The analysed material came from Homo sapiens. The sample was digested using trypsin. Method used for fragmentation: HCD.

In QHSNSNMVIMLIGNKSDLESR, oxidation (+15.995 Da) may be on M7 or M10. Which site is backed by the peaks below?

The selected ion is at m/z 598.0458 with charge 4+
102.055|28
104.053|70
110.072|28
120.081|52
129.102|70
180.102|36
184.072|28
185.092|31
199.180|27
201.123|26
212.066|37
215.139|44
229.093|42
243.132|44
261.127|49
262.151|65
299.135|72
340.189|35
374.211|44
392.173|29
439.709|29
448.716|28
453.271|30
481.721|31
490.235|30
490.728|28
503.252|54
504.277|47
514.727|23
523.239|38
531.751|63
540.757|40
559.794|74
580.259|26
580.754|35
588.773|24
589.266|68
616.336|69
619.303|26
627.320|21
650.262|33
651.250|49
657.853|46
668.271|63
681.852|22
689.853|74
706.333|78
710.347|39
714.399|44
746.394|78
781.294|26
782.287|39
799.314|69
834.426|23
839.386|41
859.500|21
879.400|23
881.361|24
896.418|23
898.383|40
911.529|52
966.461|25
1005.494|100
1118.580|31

y(12)++ at 689.853, y(13)++ at 746.394 and b(7) at 799.314 will fit M10 but will not fit M7. The site is M10, and the peptide is written QHSNSNMVIM(ox)LIGNKSDLESR.

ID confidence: firm
Fragment assignments: 102.055 is immonium E, 104.053 is immonium M, 110.072 is immonium H, 215.139 is internal-LE-CO, 243.132 is internal-LE, 261.127 is internal-IM(ox), 262.151 is y(2), 374.211 is internal-IM(ox)L, 503.252 is y(9)++, 504.277 is y(4), 559.794 is y(10)++, 616.336 is y(11)++, 619.303 is y(5), 650.262 is b(6)-H2O, 651.250 is b(6)-NH3, 657.853 is y(12)-CH4SO++, 668.271 is b(6), 689.853 is y(12)++, 706.333 is y(6), 714.399 is y(13)-CH4SO++, 746.394 is y(13)++, 782.287 is b(7)-NH3, 799.314 is b(7), 834.426 is y(7), 881.361 is b(8)-NH3, 898.383 is b(8), 1005.494 is y(9), 1118.580 is y(10)